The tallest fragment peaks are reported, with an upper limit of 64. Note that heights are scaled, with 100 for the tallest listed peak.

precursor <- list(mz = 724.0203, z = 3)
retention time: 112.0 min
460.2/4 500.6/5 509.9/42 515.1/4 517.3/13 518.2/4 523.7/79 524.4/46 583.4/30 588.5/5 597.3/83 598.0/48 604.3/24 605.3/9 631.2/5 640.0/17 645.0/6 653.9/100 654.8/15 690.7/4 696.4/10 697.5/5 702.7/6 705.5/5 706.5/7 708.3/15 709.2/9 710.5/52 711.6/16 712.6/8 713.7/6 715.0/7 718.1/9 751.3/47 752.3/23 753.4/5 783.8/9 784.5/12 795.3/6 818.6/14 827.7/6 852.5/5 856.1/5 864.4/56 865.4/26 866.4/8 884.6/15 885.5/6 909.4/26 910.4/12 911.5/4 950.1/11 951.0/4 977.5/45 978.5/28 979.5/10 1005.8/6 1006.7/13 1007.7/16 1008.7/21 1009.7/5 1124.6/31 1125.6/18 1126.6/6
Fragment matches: 460.2 [y4], 517.3 [y5 +G], 604.3 [y6 +S], 751.3 [y7 +F], 864.4 [y8 +I], 977.5 [y9 +I], 1124.6 [y10 +F], 631.2 [y11++ +H], 708.3 [b3 +[TMTpro]-NC[Carbamidomethyl]E], 795.3 [b4 +S], 852.5 [b5 +G], 909.4 [b6 +G], 523.7 [b7++ +H], 597.3 [b8++ +F], 653.9 [b9++ +I], 710.5 [b10++ +I], 783.8 [b11++ +F], 856.1 [b13++ +SG], 884.6 [b14++ +G], 950.1 [b15++ +M], 818.6 [b12-H2O++], 718.1 [precursor-H2O+++], 518.2 [y5 iso1], 605.3 [y6 iso1], 752.3 [y7 iso1], 865.4 [y8 iso1], 910.4 [b6 iso1], 978.5 [y9 iso1], 1125.6 [y10 iso1]
ID: [TMTpro]-NC[Carbamidomethyl]ESGGHFIIFSGGMPR [0.99]
Chemical formula: C88[13C]7H145N25[15N]2O27S2 | Calculated monoisotopic mass: 2169.0420 Da | Matched intensity: 65% | Bond coverage: 13 of 16 | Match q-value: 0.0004 | Order taken from the database: N1-E3, P16-R17

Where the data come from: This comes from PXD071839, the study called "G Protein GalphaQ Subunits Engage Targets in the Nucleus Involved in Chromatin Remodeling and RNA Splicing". Taxon: Homo sapiens. Sample details: strain: HEK293A; material: cells; extract: streptavidin pulldown of biotinylated proteins; multiplexed conditions: Galphaq(Q209L)-TurboID, Galphaq(wild type)-TurboID, TurboID-CaaX control. The proteins were cleaved with trypsin. For these measurements the instrument was Orbitrap Fusion and fragmentation was done by CID. Fragment m/z values are accurate only to about 0.5.